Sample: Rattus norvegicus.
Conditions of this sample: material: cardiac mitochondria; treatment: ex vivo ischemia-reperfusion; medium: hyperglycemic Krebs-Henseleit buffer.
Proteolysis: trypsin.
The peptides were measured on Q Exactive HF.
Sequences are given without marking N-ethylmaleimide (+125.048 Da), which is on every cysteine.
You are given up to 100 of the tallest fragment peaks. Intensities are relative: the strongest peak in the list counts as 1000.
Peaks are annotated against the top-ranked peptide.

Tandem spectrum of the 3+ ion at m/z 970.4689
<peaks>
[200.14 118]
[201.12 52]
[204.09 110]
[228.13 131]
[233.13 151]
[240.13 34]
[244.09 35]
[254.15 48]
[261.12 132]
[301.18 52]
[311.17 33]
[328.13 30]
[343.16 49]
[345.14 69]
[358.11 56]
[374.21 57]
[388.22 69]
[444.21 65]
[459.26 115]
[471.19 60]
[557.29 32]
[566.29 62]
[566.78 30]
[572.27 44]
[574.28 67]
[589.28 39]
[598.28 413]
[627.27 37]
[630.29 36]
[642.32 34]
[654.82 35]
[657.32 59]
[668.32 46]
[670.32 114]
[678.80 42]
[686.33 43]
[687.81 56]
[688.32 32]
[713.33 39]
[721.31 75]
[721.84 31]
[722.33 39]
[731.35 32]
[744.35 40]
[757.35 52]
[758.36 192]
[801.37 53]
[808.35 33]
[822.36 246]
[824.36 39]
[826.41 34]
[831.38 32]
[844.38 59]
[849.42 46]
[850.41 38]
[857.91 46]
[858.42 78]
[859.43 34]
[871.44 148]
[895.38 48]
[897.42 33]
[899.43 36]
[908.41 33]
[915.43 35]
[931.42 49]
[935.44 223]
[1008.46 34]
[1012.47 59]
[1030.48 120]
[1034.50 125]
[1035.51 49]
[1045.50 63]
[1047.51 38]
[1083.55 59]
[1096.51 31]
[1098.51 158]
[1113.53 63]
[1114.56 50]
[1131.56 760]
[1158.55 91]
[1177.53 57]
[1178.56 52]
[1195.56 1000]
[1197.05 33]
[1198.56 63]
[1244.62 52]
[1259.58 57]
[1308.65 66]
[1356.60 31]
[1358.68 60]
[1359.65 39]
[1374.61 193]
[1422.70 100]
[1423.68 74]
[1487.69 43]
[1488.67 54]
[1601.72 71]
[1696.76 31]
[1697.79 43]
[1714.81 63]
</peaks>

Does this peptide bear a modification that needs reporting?
Yes. Modification entry: oxidation on M20.

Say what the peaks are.
301.18 -> y3 +GPK; 388.22 -> y4 +S; 459.26 -> y5 +A; 574.28 -> y6 +D; 721.31 -> y7 +M(ox); 822.36 -> y8 +T; 935.44 -> y9 +L; 1098.51 -> y10 +Y; 1195.56 -> y11 +P; 598.28 -> y11 2+; 1308.65 -> y12 +L; 654.82 -> y12 2+; 1422.70 -> y13 +N; 200.14 -> b2 +AK; 670.32 -> b5 +CEL; 757.35 -> b6 +S; 844.38 -> b7 +S; 931.42 -> b8 +S; 1030.48 -> b9 +V; 1158.55 -> b10 +Q; 1259.58 -> b11 +T; 630.29 -> b11 2+; 1374.61 -> b12 +D; 687.81 -> b12 2+; 1487.69 -> b13 +I; 744.35 -> b13 2+; 1601.72 -> b14 +N; 801.37 -> b14 2+; 1714.81 -> b15 +L; 857.91 -> b15 2+; 657.32 -> y7-CH4SO; 758.36 -> y8-CH4SO; 871.44 -> y9-CH4SO; 1131.56 -> y11-CH4SO; 566.29 -> y11-CH4SO 2+; 589.28 -> y11-H2O 2+; 1358.68 -> y13-CH4SO; 1012.47 -> b9-H2O; 1356.60 -> b12-H2O; 678.80 -> b12-H2O 2+; 1697.79 -> b15-NH3; 897.42 -> b16-H2O 2+; 1035.51 -> b18-H2O 2+; 201.12 -> LS internal; 228.13 -> VQ internal; 233.13 -> PY-CO internal; 261.12 -> PY internal; 343.16 -> DIN internal; 345.14 -> QTD internal; 358.11 -> CE internal; 374.21 -> LPY internal; 444.21 -> VQTD internal; 471.19 -> CEL internal; 858.42 -> b15 2+ 13C

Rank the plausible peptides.
AKCELSSSVQTDINLPYLTM(ox)DASGPK
Estimated probability: 99%
Other contenders: none

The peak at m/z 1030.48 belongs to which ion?
That's b9 at m/z 1030.48, in other words the first 9 residues (AKCELSSSV), charge 1+.